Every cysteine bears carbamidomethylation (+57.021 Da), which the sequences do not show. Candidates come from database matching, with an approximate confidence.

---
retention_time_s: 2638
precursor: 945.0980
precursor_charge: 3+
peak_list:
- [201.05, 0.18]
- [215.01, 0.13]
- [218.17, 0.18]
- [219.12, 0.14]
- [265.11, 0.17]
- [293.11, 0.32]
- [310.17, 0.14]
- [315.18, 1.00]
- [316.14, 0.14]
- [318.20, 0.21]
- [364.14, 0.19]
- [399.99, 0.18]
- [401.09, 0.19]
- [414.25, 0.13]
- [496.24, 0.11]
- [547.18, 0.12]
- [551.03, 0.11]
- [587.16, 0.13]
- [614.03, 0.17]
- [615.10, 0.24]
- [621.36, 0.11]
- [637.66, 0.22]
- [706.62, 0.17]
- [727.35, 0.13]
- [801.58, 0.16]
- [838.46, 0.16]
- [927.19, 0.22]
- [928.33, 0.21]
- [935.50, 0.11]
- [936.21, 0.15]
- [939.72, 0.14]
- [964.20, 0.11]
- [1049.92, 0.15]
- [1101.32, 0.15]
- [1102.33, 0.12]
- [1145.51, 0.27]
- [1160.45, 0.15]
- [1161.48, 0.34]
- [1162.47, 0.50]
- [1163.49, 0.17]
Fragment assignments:
y(2) +AK: 218.17
y(3) +P: 315.18
y(4) +V: 414.25
y(18)²⁺: 1049.92
b(2) +SL: 201.05
b(3) +Y: 364.14
b(16)²⁺: 935.50
y(20)-H2O²⁺ or y(20)-NH3²⁺: 1162.47
Top candidate: SLYEQNGYEEDTGFVHYCLNVPAK (99%)
Modifications: only the fixed ones; Theoretical neutral mass: 2832.2701 Da; Precursor mass error: +0.7 ppm; Explained intensity: 31%; Bond coverage: 7 of 23; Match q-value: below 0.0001; From protein: Uncharacterized N-acetyltransferase YhfO (yhfO, O07614); Location: 126-149; Taxon: Bacillus subtilis; Order not fixed by the main ion series: S1-L2, E4-N6, G7-H16, Y17-N20, A23-K24

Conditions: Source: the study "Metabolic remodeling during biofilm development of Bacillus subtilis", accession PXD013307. The sample originates from Bacillus subtilis subsp. subtilis NCIB 3610 = ATCC 6051 = DSM 10. Sample details: strain: NCIB 3610; material: pellicle biofilm cells; time: 28 h. The proteins had been digested by trypsin. Method used for fragmentation: HCD. Fragment tolerance: 0.5 m/z.